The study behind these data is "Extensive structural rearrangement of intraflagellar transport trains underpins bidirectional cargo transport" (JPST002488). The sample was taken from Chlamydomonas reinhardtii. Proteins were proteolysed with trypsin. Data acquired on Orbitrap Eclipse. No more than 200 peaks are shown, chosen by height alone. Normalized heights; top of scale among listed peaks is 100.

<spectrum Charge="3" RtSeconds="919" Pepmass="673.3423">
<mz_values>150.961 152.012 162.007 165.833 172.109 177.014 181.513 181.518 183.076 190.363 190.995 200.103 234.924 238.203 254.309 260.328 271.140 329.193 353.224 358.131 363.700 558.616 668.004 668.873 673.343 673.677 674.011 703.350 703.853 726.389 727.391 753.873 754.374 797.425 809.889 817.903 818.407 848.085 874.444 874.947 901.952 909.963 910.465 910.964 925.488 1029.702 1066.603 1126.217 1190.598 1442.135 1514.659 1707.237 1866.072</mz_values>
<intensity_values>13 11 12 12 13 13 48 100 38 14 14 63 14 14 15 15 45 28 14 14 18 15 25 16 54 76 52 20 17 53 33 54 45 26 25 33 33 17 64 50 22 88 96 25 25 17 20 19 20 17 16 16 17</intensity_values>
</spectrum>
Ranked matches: {"AQALQTSQQHQAPQTAPGR": "very high"}
Elemental formula: C83H136N30O29
Calculated monoisotopic mass: 2017.0089 Da
Precursor error: -1.9 ppm
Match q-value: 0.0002
Residues whose order the peaks leave open: A1-Q2, S7-Q8, Q9-H10, P13-A16, P17-R19
Fragment matches:
y17^2+ isotope 910.465
y17^2+ 909.963
p^3+ isotope 673.677
y16^2+ 874.444
b2 200.103
p^3+ 673.343
y14^2+ 753.873
y7 726.389
p^3+ 2nd isotope 674.011
y16^2+ isotope 874.947
y14^2+ isotope 754.374
b3 271.140
b2-NH3 183.076
y7 isotope 727.391
y15^2+ isotope 818.407
y15^2+ 817.903
y3 329.193
y8 797.425
y17^2+ 2nd isotope 910.964
y9 925.488
y11 1190.598
y13^2+ 703.350
y7^2+ 363.700
y13^2+ isotope 703.853
a2 172.109